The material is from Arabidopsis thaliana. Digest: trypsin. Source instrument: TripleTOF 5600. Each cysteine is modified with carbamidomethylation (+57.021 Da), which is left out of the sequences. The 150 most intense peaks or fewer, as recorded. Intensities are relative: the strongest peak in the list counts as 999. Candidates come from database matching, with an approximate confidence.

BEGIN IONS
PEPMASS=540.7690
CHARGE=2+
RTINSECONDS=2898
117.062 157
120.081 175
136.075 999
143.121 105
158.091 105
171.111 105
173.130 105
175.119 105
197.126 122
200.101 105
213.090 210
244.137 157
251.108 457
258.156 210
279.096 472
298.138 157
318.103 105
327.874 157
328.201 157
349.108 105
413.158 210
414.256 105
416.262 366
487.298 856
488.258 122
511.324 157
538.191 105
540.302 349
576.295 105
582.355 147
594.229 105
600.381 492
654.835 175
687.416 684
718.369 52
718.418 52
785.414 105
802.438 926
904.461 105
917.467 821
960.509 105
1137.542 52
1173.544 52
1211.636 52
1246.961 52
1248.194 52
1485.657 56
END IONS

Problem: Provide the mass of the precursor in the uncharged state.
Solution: The expression (m/z − 1.00728) × 2 evaluates to 1079.523 Da.

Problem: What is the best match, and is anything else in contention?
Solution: YDDSLAAGLR
How sure: 0.99
Not ruled out: none in contention

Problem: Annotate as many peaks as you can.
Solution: 175.119: y1, 416.262: y4, 487.298: y5, 600.381: y6, 687.416: y7, 802.438: y8, 917.467: y9, 279.096: b2, 158.091: y1-NH3, 328.201: y3-NH3, 785.414: y8-NH3, 171.111: int. GL, 200.101: int. AAG, 136.075: imm(Y)